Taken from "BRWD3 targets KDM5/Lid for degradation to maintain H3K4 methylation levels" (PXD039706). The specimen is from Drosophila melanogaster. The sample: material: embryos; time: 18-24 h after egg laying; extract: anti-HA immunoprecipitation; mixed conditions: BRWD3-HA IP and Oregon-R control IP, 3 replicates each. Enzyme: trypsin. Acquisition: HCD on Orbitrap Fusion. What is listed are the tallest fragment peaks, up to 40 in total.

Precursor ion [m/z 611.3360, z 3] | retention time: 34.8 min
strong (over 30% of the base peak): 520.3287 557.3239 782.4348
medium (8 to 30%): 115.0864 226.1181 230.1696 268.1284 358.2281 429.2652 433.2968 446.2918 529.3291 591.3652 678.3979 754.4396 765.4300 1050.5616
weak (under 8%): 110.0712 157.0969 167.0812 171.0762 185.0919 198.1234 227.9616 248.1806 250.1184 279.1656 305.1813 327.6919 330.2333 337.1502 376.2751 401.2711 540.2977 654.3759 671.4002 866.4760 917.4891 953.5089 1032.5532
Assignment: (tmt)-QAQPQPSTSSASGK(tmt) [secure, 99%]
Molecular formula: C71[13C]8H132N20[15N]2O27
Precursor mass error: +1.1 ppm
Share of listed intensity explained: 83%
Cleavages seen: 13 of 13
Source protein: Protein purity of essence (poe, Q9VLT5)
Organism: Drosophila melanogaster
Residues whose order the peaks leave open: none
Ion assignments:
m/z 157.0969: int. PS-CO
m/z 167.0812: int. PS-H2O
m/z 185.0919: int. PS
m/z 198.1234: int. QP-CO
m/z 226.1181: int. QP
m/z 230.1696: intact tag
m/z 330.2333: a1
m/z 358.2281: b1
m/z 376.2751: y1
m/z 401.2711: a2
m/z 429.2652: b2
m/z 433.2968: y2
m/z 520.3287: y3
m/z 529.3291: a3
m/z 540.2977: b3-NH3
m/z 557.3239: b3
m/z 591.3652: y4
m/z 654.3759: b4
m/z 678.3979: y5
m/z 754.4396: a5
m/z 765.4300: y6
m/z 782.4348: b5
m/z 866.4760: y7
m/z 953.5089: y8
m/z 1032.5532: y9-H2O
m/z 1050.5616: y9